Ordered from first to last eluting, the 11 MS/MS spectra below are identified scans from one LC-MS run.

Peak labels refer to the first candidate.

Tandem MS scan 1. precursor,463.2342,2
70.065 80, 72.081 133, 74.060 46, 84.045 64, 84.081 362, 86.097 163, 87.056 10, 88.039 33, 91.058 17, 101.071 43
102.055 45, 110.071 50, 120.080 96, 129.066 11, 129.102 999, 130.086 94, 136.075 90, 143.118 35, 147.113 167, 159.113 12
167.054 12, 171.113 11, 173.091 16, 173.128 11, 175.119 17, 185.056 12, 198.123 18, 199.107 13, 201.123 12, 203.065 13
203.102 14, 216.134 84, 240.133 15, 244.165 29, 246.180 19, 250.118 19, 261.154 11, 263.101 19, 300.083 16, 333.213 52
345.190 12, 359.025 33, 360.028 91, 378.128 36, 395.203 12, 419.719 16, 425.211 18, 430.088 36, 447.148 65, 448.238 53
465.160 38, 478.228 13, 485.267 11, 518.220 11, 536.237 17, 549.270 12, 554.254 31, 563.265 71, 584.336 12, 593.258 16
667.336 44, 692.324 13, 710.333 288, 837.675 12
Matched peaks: 147.113 is y1, 246.180 is y2, 333.213 is y3, 448.238 is y4, 563.265 is y5, 710.333 is y6, 419.719 is y7++, 216.134 is b2, 478.228 is b4, 593.258 is b5, 129.102 is y1-H2O, 130.086 is y1-NH3, 692.324 is y6-H2O, 198.123 is b2-H2O, 199.107 is b2-NH3, 345.190 is b3-H2O, 378.128 is int(FDD), 465.160 is int(FDDS), 72.081 is imm. V, 84.081 is imm. K-NH3, 88.039 is imm. D, 120.080 is imm. F
Top candidate: SKFDDSVK
Est. probability: 99%
Share of listed intensity explained: 67%
Order not fixed by the main ion series: none

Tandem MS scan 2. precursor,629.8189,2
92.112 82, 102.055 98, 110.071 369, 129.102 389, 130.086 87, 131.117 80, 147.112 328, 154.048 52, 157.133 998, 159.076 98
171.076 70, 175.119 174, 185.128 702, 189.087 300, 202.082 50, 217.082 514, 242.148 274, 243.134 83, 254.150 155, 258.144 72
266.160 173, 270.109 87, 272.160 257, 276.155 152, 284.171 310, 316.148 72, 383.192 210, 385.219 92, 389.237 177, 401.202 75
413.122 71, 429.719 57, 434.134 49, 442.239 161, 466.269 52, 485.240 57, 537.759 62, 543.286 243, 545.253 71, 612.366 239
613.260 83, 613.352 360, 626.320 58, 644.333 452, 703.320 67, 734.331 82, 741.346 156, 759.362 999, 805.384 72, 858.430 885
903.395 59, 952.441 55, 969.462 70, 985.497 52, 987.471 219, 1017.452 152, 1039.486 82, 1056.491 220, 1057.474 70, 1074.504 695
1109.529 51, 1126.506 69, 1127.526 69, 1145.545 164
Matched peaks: 147.112 is y1, 284.171 is y2, 385.219 is y3, 442.239 is y4, 543.286 is y5, 644.333 is y6, 759.362 is y7, 858.430 is y8, 429.719 is y8++, 987.471 is y9, 1074.504 is y10, 537.759 is y10++, 1145.545 is y11, 185.128 is b2, 272.160 is b3, 401.202 is b4, 129.102 is y1-H2O, 130.086 is y1-NH3, 266.160 is y2-H2O, 626.320 is y6-H2O, 741.346 is y7-H2O, 969.462 is y9-H2O, 1056.491 is y10-H2O, 1057.474 is y10-NH3, 1127.526 is y11-H2O, 254.150 is b3-H2O, 383.192 is b4-H2O, 157.133 is a2, 159.076 is int(AS), 189.087 is int(SE-CO), 217.082 is int(SE), 316.148 is int(SEV), 102.055 is imm. E, 110.071 is imm. H
Top candidate: LASEVDTTGTHK
Est. probability: 99%
Share of listed intensity explained: 76%
Order not fixed by the main ion series: none

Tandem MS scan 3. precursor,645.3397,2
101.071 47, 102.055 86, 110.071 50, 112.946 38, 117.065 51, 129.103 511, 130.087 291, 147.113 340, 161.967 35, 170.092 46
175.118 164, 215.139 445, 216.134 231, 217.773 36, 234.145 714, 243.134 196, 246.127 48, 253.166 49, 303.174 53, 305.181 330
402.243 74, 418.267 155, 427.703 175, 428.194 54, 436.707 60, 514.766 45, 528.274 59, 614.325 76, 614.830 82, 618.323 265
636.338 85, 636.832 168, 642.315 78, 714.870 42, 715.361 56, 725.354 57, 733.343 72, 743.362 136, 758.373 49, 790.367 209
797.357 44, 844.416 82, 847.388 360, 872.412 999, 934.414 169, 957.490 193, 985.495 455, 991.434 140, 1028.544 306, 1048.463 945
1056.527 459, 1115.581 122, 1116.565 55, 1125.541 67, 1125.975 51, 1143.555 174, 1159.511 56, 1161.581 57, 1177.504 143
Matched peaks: 147.113 is y1, 234.145 is y2, 305.181 is y3, 418.267 is y4, 528.274 is b4, 642.315 is b5, 743.362 is b6, 872.412 is b7, 436.707 is b7++, 985.495 is b8, 1056.527 is b9, 1143.555 is b10, 129.103 is y1-H2O, 130.087 is y1-NH3, 216.134 is y2-H2O, 253.166 is b2-NH3, 725.354 is b6-H2O, 427.703 is b7-H2O++, 428.194 is b7-NH3++, 1125.541 is b10-H2O, 614.325 is a5, 844.416 is a7, 957.490 is a8, 636.338 is prec-H2O++, 636.832 is prec-NH3++, 215.139 is int(EL-CO), 243.134 is int(EL), 102.055 is imm. E
Top candidate: LREENTELASK
Est. probability: 99%
Share of listed intensity explained: 63%
Order not fixed by the main ion series: L1-E4

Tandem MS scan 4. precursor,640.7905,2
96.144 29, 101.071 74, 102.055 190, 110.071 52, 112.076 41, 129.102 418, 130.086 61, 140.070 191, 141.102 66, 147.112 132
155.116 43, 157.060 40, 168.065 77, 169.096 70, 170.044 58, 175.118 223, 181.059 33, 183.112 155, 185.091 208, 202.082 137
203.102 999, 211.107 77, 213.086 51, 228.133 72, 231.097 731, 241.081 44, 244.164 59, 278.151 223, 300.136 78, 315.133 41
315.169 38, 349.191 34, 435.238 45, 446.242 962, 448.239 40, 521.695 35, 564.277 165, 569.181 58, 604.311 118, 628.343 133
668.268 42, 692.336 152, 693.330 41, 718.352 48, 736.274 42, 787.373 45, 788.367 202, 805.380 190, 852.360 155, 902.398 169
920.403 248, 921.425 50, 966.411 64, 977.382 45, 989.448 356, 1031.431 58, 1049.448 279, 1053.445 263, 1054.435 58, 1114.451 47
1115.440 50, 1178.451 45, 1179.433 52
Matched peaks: 175.118 is y1, 435.238 is y3, 564.277 is y4, 692.336 is y5, 852.360 is y6, 966.411 is y7, 1053.445 is y8, 228.133 is b2, 315.169 is b3, 628.343 is y5-CH4SO, 788.367 is y6-CH4SO, 989.448 is y8-CH4SO, 211.107 is b2-NH3, 101.071 is imm. Q, 102.055 is imm. E
Top candidate: LNSNC[+57.0215]QEM[+15.9949]IR
Est. probability: 90%
Share of listed intensity explained: 25%
Order not fixed by the main ion series: L1-N2, M8-I9
Probable second peptide in the scan: TEEDSNGTPAMK, charge 2, m/z 640.28; its peaks: 147.112 is y1, 231.097 is b2, 278.151 is y2, 349.191 is y3, 446.242 is y4, 604.311 is y6, 718.352 is y7, 805.380 is y8, 1049.448 is y10

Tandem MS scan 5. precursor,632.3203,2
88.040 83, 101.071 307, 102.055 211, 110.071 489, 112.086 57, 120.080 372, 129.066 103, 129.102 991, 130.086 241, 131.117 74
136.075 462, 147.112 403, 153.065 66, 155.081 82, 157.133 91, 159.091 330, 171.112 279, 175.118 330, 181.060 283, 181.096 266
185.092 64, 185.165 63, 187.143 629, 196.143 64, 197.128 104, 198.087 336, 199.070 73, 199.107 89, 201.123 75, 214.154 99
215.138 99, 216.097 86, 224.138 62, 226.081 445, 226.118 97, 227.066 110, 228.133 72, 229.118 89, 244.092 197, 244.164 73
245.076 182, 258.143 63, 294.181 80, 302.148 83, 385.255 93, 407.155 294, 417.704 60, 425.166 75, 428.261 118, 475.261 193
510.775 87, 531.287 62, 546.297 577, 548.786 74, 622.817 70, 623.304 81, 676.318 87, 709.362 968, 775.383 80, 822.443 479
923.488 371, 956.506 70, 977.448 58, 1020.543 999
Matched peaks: 175.118 is y1, 475.261 is y4, 546.297 is y5, 709.362 is y6, 822.443 is y7, 923.488 is y8, 1020.543 is y9, 510.775 is y9++, 244.092 is b2, 226.081 is b2-H2O, 227.066 is b2-NH3, 425.166 is b4-NH3, 101.071 is a1, 216.097 is a2, 171.112 is int(PT-CO), 181.096 is int(PT-H2O), 187.143 is int(TL-CO), 197.128 is int(TL-H2O), 199.107 is int(PT), 215.138 is int(TL), 88.040 is imm. D, 112.086 is imm. R-NH3, 136.075 is imm. Y
Top candidate: QDPTLYASNVR
Est. probability: 99%
Share of listed intensity explained: 53%
Order not fixed by the main ion series: Q1-D2, S8-V10

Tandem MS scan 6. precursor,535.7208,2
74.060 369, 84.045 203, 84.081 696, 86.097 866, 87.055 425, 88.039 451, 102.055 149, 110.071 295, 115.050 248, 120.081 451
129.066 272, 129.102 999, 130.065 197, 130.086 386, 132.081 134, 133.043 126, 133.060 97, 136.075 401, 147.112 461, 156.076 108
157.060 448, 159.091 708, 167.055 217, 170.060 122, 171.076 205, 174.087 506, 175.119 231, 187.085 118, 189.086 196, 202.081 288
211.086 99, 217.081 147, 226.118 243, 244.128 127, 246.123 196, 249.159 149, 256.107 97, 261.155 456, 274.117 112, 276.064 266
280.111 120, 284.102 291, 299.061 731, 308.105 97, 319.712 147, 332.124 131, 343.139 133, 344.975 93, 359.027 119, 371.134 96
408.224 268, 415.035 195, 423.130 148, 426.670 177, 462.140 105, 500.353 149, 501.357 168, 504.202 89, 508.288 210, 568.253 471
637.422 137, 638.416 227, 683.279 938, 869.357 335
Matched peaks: 147.112 is y1, 261.155 is y2, 408.224 is y3, 568.253 is y4, 683.279 is y5, 869.357 is y6, 202.081 is b2, 129.102 is y1-H2O, 130.086 is y1-NH3, 244.128 is y2-NH3, 426.670 is y6-NH3++, 371.134 is b3-NH3, 87.055 is a1, 174.087 is a2, 423.130 is int(DC[+57.0215]F), 462.140 is int(WDC[+57.0215]), 84.081 is imm. K-NH3, 88.039 is imm. D, 120.081 is imm. F, 133.043 is imm. C(cam), 159.091 is imm. W
Top candidate: NSWDC[+57.0215]FNK
Est. probability: 99%
Share of listed intensity explained: 48%
Order not fixed by the main ion series: N1-S2

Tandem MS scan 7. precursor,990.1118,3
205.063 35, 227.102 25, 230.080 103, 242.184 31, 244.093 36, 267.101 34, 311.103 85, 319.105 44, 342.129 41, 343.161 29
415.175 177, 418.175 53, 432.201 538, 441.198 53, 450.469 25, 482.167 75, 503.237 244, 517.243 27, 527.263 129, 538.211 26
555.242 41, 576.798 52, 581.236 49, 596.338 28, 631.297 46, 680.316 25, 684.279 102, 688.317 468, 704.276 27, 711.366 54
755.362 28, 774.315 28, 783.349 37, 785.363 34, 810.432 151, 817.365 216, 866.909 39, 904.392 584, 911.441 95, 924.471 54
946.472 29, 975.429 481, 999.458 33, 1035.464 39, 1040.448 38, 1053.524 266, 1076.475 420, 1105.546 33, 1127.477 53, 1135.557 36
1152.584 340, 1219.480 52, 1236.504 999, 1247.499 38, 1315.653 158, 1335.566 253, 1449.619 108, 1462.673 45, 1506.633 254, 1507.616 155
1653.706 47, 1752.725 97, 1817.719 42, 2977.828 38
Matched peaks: 432.201 is y3, 503.237 is y4, 631.297 is y5, 688.317 is y6, 817.365 is y7, 904.392 is y8, 975.429 is y9, 1076.475 is y10, 1236.504 is y11, 1335.566 is y12, 1449.619 is y13, 1506.633 is y14, 596.338 is b6, 711.366 is b7, 810.432 is b8, 924.471 is b9, 1053.524 is b10, 527.263 is b10++, 1152.584 is b11, 576.798 is b11++, 1315.653 is b12, 1462.673 is b13, 866.909 is b16++, 415.175 is y3-NH3, 1219.480 is y11-NH3, 1135.557 is b11-NH3, 205.063 is int(M[+15.9949]G), 227.102 is int(PE), 242.184 is int(IK), 244.093 is int(NE), 311.103 is int(YM[+15.9949]), 319.105 is int(M[+15.9949]GN), 342.129 is int(PED), 343.161 is int(VNE), 418.175 is int(M[+15.9949]GNV), 441.198 is int(PEDV), 482.167 is int(YM[+15.9949]GN), 555.242 is int(PEDVN), 684.279 is int(PEDVNE)
Top candidate: AGIKPEDVNEVYM[+15.9949]GNVC[+57.0215]TASEGQAPC[+57.0215]R
Est. probability: 99%
Share of listed intensity explained: 85%
Order not fixed by the main ion series: A1-E6, P25-R27

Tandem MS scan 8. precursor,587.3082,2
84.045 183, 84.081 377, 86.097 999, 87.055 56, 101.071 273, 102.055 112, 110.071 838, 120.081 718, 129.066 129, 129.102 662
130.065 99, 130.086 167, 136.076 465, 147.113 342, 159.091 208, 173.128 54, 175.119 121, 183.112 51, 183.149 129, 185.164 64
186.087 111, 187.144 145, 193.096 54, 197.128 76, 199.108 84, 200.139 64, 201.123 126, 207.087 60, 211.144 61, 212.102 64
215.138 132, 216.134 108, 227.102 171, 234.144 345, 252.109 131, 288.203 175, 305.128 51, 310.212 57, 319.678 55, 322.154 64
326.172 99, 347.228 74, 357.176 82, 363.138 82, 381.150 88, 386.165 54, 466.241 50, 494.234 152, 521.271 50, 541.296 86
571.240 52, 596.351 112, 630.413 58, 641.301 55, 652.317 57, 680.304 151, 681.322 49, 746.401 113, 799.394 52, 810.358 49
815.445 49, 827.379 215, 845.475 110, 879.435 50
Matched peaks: 147.113 is y1, 234.144 is y2, 347.228 is y3, 252.109 is b2, 381.150 is b3, 494.234 is b4, 827.379 is b6, 129.102 is y1-H2O, 130.086 is y1-NH3, 216.134 is y2-H2O, 363.138 is b3-H2O, 810.358 is b6-NH3, 466.241 is a4, 173.128 is int(IS-CO), 183.112 is int(IS-H2O), 201.123 is int(IS), 357.176 is int(NEI), 84.045 is imm. E-H2O, 84.081 is imm. K-NH3, 86.097 is imm. L/I, 87.055 is imm. N, 102.055 is imm. E, 110.071 is imm. H, 120.081 is imm. F, 159.091 is imm. W
Top candidate: HNEIWFISK
Est. probability: 99%
Share of listed intensity explained: 62%
Order not fixed by the main ion series: H1-N2, W5-F6

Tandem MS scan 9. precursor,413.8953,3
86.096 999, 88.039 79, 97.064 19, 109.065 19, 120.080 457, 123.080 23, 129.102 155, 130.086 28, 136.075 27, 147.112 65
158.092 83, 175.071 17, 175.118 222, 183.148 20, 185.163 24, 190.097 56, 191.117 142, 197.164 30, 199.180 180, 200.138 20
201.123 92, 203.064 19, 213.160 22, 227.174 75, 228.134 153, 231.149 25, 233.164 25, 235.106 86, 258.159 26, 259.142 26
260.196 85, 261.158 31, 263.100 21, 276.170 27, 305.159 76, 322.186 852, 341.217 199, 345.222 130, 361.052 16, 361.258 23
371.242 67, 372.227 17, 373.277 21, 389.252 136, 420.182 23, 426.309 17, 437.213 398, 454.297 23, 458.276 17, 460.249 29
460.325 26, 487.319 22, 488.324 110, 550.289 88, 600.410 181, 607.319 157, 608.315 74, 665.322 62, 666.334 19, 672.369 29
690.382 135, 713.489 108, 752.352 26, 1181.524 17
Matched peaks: 175.118 is y1, 322.186 is y2, 437.213 is y3, 550.289 is y4, 665.322 is y5, 752.352 is y6, 276.170 is b2, 389.252 is b3, 488.324 is b4, 690.382 is b6, 158.092 is y1-NH3, 305.159 is y2-NH3, 420.182 is y3-NH3, 258.159 is b2-H2O, 259.142 is b2-NH3, 371.242 is b3-H2O, 372.227 is b3-NH3, 672.369 is b6-H2O, 361.258 is a3, 460.325 is a4, 175.071 is int(SD-CO), 185.163 is int(LV-CO), 203.064 is int(SD), 213.160 is int(LV), 233.164 is int(FL-CO), 235.106 is int(DF-CO), 261.158 is int(FL), 263.100 is int(DF), 86.096 is imm. L/I, 88.039 is imm. D, 120.080 is imm. F
Top candidate: KFLVSDIDFR
Est. probability: 99%
Share of listed intensity explained: 65%
Order not fixed by the main ion series: K1-F2

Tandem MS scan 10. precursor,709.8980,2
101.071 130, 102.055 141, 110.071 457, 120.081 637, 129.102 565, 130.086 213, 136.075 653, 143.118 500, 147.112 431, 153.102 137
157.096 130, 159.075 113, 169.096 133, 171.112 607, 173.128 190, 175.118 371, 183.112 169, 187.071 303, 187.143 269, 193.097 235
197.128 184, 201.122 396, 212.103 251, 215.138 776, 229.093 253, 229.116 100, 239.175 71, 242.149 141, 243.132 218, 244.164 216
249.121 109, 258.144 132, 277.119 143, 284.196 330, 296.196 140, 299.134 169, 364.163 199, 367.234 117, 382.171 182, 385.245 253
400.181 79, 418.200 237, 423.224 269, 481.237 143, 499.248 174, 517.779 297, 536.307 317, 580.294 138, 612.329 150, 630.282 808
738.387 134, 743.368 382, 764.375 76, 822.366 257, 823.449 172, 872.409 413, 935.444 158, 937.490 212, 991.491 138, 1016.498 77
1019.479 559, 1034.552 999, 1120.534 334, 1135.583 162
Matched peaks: 147.112 is y1, 423.224 is y3, 536.307 is y4, 823.449 is y7, 937.490 is y8, 1034.552 is y9, 517.779 is y9++, 1135.583 is y10, 171.112 is b2, 284.196 is b3, 385.245 is b4, 129.102 is y1-H2O, 130.086 is y1-NH3, 258.144 is y2-H2O, 153.102 is b2-H2O, 367.234 is b4-H2O, 143.118 is a2, 299.134 is int(PNS), 400.181 is int(TPNS), 499.248 is int(PNSTV), 102.055 is imm. E, 120.081 is imm. F
Top candidate: GLLTPNSTVIFEK
Est. probability: 99%
Share of listed intensity explained: 40%
Order not fixed by the main ion series: G1-L2, S7-V9, F11-E12

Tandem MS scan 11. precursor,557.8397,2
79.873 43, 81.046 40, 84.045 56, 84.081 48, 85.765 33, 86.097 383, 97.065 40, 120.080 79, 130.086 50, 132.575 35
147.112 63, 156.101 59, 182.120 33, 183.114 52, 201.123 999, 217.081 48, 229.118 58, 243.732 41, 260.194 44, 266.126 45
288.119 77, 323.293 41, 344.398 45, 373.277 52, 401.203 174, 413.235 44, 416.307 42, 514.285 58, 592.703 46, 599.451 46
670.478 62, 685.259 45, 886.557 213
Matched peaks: 147.112 is y1, 260.194 is y2, 373.277 is y3, 599.451 is y5, 670.478 is y6, 886.557 is y8, 229.118 is b2, 130.086 is y1-NH3, 201.123 is a2, 217.081 is int(TD), 288.119 is int(TDA), 401.203 is int(ITDA), 413.235 is int(DALI), 84.081 is imm. K-NH3, 86.097 is imm. L/I
Top candidate: DITDALILIK
Est. probability: 99%
Share of listed intensity explained: 74%
Order not fixed by the main ion series: D1-I2, T3-D4

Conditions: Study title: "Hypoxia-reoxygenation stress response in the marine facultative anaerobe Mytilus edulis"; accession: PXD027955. The material is from Mytilus edulis. Sample details: material: digestive gland mitochondria; extract: phosphoprotein enrichment; treatment: normoxic control. Proteins were digested with trypsin. Note that the instrument was Q Exactive.